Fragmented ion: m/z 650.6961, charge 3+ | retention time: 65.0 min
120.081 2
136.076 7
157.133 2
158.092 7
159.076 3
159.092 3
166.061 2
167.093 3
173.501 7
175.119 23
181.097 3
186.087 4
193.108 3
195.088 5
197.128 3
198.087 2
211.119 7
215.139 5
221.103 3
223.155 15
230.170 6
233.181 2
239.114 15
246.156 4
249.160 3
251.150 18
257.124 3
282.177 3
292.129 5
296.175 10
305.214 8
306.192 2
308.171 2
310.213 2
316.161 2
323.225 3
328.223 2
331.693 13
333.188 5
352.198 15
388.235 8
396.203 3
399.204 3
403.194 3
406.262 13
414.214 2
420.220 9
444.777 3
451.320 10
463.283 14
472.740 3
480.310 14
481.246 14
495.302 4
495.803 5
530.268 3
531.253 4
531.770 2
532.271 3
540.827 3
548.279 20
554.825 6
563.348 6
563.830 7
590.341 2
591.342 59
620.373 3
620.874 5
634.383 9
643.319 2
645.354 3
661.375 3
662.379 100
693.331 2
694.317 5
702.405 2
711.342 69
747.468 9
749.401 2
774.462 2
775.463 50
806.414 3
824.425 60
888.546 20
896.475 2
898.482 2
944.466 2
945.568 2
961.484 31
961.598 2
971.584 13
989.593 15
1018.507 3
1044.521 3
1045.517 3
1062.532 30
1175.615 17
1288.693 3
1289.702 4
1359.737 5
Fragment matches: 136.076 is imm. Y, 158.092 is y(1)-NH3, 159.076 is int SA, 175.119 is y(1), 186.087 is int GQ, 197.128 is int LT-H2O, 211.119 is int TH-CO, 215.139 is int LT, 221.103 is int TH-H2O, 223.155 is int HL-CO, 239.114 is int TH, 246.156 is y(2), 251.150 is int HL, 257.124 is int GQA, 292.129 is int YQ, 305.214 is intact tag, 310.213 is int LLT-H2O, 316.161 is y(3)-NH3, 328.223 is int LLT, 333.188 is y(3), 352.198 is int LTH, 403.194 is y(4)-NH3, 406.262 is b(1), 414.214 is int HLY, 420.220 is y(4), 463.283 is b(2), 481.246 is y(8)++, 530.268 is y(5)-H2O, 531.253 is y(5)-NH3, 531.770 is y(9)++, 548.279 is y(5), 554.825 is b(8)-H2O++, 563.348 is a(3), 563.830 is b(8)++, 591.342 is b(3), 620.373 is b(9)++, 634.383 is a(4), 645.354 is b(4)-NH3, 662.379 is b(4), 693.331 is y(6)-H2O, 694.317 is y(6)-NH3, 711.342 is y(6), 747.468 is a(5), 775.463 is b(5), 806.414 is y(7)-H2O, 824.425 is y(7), 888.546 is b(6), 944.466 is y(8)-NH3, 961.484 is y(8), 961.598 is a(7), 971.584 is b(7)-H2O, 989.593 is b(7), 1044.521 is y(9)-H2O, 1045.517 is y(9)-H2O 13C, 1062.532 is y(9), 1175.615 is y(10), 1288.693 is y(11), 1289.702 is y(11) 13C, 1359.737 is y(12)
Ranking: {"(tmtpro)-TGQALLTHLYQSSAR": "99%"}
Modified residues: a TMTpro tag on the N-terminus; Chemical formula: C79[13C]7H141N23[15N]2O26; Calculated monoisotopic mass: 1949.0655 Da; Bonds covered: 14 of 14; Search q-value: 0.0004; Source protein: ELAV-like protein (Elavl3, A0A8I6ATM0); Protein positions: 372-386; Species: Rattus norvegicus; Observed mass: 1949.066 Da; Order not shown by the fragments: none

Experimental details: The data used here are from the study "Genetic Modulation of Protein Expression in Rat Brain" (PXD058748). The specimen is from Rattus norvegicus. Sample conditions: material: whole brain. Proteins were cut into peptides with trypsin. Instrument used: Orbitrap Fusion. Fragmentation used: HCD.